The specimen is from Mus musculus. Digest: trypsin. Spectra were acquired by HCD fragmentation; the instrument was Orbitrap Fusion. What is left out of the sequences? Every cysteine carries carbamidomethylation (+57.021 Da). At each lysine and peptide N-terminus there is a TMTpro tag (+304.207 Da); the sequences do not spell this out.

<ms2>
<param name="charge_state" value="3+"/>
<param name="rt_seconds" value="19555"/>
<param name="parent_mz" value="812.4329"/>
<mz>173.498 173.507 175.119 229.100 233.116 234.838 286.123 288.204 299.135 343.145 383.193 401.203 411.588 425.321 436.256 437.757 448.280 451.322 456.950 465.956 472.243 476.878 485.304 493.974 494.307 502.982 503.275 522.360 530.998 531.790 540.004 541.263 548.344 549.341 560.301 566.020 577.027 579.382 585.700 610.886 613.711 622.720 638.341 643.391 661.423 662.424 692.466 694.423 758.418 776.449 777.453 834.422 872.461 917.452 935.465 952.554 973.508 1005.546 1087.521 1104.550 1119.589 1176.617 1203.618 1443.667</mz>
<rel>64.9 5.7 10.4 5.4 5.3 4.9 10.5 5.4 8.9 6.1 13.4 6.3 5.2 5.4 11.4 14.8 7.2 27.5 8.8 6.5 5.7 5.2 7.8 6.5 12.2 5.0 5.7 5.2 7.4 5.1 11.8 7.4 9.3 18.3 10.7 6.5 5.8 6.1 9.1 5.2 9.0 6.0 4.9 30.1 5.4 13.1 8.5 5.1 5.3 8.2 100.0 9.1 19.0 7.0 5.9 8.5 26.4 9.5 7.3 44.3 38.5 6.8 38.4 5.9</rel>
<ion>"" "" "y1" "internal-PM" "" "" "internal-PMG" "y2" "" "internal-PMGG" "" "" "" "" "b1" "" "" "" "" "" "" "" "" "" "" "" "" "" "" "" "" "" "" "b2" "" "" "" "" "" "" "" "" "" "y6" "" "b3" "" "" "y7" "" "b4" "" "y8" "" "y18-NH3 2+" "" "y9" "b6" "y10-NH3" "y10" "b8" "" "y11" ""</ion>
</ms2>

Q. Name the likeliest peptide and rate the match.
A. MLLDPMGGIVMTNDGNAILR (prob. 0.99)

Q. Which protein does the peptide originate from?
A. T-complex protein 1 subunit gamma (Cct3, P80318), residues 49 to 68.

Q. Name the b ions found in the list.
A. b1, b2, b3, b4, b6 and b8.